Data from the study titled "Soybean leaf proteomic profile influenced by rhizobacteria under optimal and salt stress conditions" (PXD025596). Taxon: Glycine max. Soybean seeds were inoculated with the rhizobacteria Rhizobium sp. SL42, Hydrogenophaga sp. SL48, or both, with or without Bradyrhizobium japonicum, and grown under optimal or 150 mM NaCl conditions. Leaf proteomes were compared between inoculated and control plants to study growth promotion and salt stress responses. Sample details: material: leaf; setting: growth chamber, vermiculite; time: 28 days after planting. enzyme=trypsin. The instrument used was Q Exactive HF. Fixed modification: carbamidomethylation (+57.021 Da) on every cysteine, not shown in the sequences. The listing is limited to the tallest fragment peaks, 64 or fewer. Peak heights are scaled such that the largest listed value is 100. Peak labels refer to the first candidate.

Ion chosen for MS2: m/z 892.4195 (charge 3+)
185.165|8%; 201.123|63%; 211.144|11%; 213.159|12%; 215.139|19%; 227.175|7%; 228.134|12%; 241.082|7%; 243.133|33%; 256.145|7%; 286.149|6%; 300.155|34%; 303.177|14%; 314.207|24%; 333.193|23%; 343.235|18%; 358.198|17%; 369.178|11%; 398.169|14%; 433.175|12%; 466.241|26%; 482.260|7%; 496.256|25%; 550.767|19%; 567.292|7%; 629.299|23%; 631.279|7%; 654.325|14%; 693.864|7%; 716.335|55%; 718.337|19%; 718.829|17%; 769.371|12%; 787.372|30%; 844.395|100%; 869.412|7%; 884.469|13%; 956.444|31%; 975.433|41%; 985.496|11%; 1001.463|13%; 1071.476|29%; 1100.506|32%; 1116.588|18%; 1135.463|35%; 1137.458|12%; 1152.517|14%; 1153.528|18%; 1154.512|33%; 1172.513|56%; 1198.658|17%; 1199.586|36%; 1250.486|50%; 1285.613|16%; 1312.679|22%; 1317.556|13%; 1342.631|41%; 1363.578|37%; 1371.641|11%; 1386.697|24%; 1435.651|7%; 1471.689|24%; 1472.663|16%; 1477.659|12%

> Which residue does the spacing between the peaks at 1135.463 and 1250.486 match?
The gap is 115.023, which matches aspartate (D), residue mass 115.027.

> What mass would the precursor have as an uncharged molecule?
2674.237 Da, where the mass equals 3 times (m/z − 1.00728).

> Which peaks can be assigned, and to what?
{"185.165": "int(VI-CO)", "211.144": "b(2)-NH3+", "213.159": "int(VI)", "227.175": "int(IL)", "286.149": "y(2)-NH3+", "303.177": "y(2)+", "466.241": "y(3)+", "550.767": "b(11)++", "629.299": "y(4)+", "716.335": "y(5)+", "787.372": "y(6)+", "844.395": "y(7)+", "975.433": "y(8)+", "985.496": "b(10)+", "1135.463": "y(9)+", "1199.586": "b(12)+", "1250.486": "y(10)+", "1312.679": "b(13)+", "1363.578": "y(11)+"}

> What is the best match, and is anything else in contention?
1. VKEETGGQGVDVILDCMGASYYQR - near certain, 99%

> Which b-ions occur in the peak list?
b10, b11, b12 and b13.

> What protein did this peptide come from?
Enoyl reductase (ER) domain-containing protein (LOC100813682, C6TID4), residues 200 to 223.

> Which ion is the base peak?
The ion y(7)+ accounts for m/z 844.395: the last 7 residues (GASYYQR), charge 1+.